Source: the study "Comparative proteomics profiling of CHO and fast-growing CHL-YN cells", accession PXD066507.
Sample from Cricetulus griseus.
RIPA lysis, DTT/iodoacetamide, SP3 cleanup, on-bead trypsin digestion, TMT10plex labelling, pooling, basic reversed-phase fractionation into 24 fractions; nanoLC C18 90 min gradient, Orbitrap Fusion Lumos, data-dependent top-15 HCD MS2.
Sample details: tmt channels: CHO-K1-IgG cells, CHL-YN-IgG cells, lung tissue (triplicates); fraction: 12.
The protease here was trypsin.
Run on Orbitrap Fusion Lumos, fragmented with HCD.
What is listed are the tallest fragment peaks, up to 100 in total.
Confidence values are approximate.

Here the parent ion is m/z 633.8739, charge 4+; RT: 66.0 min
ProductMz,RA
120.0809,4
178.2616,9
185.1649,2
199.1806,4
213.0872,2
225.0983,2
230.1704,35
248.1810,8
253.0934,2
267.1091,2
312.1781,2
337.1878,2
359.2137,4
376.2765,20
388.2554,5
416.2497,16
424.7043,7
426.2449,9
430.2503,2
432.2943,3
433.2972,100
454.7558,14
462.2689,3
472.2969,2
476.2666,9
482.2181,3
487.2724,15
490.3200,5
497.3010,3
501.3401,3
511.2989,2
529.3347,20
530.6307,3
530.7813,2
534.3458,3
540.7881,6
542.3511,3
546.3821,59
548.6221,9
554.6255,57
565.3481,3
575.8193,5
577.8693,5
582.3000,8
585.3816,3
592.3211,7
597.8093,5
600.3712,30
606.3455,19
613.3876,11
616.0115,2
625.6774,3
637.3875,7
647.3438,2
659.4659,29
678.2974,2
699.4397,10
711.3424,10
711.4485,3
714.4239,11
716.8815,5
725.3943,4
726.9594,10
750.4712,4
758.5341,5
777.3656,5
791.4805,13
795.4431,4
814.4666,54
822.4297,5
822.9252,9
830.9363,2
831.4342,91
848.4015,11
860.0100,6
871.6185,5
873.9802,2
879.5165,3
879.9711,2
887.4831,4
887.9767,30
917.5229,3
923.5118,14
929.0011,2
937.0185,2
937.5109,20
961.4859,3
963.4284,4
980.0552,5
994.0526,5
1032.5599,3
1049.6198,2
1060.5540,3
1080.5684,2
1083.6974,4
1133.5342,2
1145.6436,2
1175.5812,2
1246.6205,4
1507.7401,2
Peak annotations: internal-PD 213.0872 | internal-DH-CO 225.0983 | whole tag 230.1704 | internal-DH 253.0934 | internal-HE 267.1091 | y1 376.2765 | a1 388.2554 | b1 416.2497 | y2 433.2972 | b6^2 476.2666 | a2 501.3401 | b2 529.3347 | b7^2 540.7881 | y8^2 542.3511 | y3 546.3821 | b12^3 554.6255 | b13^3 592.3211 | b8^2 597.8093 | b3 600.3712 | b9^2 647.3438 | y4 659.4659 | b4 699.4397 | b10-NH3^2 716.8815 | b10^2 725.3943 | y11^2 726.9594 | y5 758.5341 | y12^2 791.4805 | b5 814.4666 | b12-H2O^2 822.4297 | b12-NH3^2 822.9252 | b12^2 831.4342 | y13^2 860.0100 | y6 871.6185 | b13^2 887.9767 | y14^2 917.5229 | b14-NH3^2 929.0011 | b14^2 937.5109 | b15^2 994.0526 | b7 1080.5684 | y8 1083.6974
Leading candidate: (+229.16)-WLAVDHENVRPDIVLLGK(+229.16)
ID confidence: 99%
Chemical formula: C111[13C]8H192N28[15N]2O30
Calculated mass: 2531.4630 Da
Precursor mass error: +1.4 ppm
Intensity explained: 70%
Protein: Ornithine aminotransferase (Oat, G3HVE0)
Probably co-isolated: (+229.16)-EIIEHGIELFNK(+229.16) [z=3] - b2 472.2969 | y2 490.3200 | b3 585.3816 | y3 637.3875 | b4 714.4239 | y4 750.4712 | y5 879.5165 | y7 1049.6198